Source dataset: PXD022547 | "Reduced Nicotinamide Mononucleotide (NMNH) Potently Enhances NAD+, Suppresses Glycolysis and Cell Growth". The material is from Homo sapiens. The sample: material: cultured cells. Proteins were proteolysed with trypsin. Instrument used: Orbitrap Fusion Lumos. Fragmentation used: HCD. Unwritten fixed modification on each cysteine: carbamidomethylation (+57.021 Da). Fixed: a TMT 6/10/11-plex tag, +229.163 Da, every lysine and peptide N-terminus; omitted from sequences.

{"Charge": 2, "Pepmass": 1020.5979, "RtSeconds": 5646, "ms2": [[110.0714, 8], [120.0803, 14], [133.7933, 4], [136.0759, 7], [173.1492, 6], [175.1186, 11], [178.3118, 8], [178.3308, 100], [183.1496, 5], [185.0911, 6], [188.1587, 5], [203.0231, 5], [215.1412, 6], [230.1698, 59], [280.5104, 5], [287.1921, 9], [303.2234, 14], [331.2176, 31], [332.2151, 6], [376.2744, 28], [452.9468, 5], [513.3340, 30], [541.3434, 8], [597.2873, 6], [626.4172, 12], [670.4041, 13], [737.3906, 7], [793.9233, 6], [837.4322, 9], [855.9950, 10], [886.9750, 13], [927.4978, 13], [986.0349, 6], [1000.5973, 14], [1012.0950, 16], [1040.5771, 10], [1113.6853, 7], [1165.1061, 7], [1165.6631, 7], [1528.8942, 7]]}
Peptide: TPLEQEIFNLLHK
Match confidence: very high
Not ruled out: none
Mass error: -0.4 ppm | Explained intensity: 43% | Cleavages seen: 6 of 12 | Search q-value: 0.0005 | Residues whose order the peaks leave open: P2-E6, F8-L10
Explained peaks: 110.0714 [imm(H)] | 120.0803 [imm(F)] | 230.1698 [cleaved tag] | 303.2234 [a1] | 331.2176 [b1] | 376.2744 [y1] | 513.3340 [y2] | 597.2873 [int. PLEQE] | 626.4172 [y3] | 927.4978 [b6] | 1040.5771 [b7] | 1113.6853 [y7]